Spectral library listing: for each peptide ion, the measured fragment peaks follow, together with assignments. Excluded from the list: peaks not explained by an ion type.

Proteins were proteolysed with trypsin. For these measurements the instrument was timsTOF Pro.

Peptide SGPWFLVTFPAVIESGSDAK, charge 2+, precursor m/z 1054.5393
428.1899/20 "b4";
477.2268/12 "y5";
557.2487/15 "b5-H2O";
564.2576/26 "y6";
575.2585/190 "b5";
660.3474/48 "a6";
670.3303/38 "b6-H2O";
688.3444/203 "b6";
693.3038/45 "y7";
759.4158/46 "a7";
769.3969/49 "b7-H2O";
787.4095/244 "b7";
806.3848/45 "y8";
860.4632/14 "a8";
870.4534/30 "b8-H2O";
888.4578/116 "b8";
1017.5125/147 "b9-H2O";
1035.5277/131 "b9";
1045.5330/32 "precursor-H2O^2";
1073.5446/345 "y11";
1220.6110/89 "y12";
1321.6598/133 "y13";
1420.7197/70 "y14";
1533.8132/17 "y15";
1964.0085/76 "y18";
2108.0635/999 "precursor"
Assignment confidence: 99%

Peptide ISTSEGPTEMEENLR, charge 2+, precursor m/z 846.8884
389.2050/126 "b4";
531.2888/126 "y4";
652.7948/278 "y11^2";
660.3299/275 "y5";
696.3132/154 "y12^2";
781.8416/110 "y14-NH3^2";
790.3566/640 "y14^2";
791.3758/394 "y6";
1118.5145/597 "y9";
1175.5304/999 "y10";
1304.5616/223 "y11";
1492.6520/749 "y13"
Assignment confidence: 99%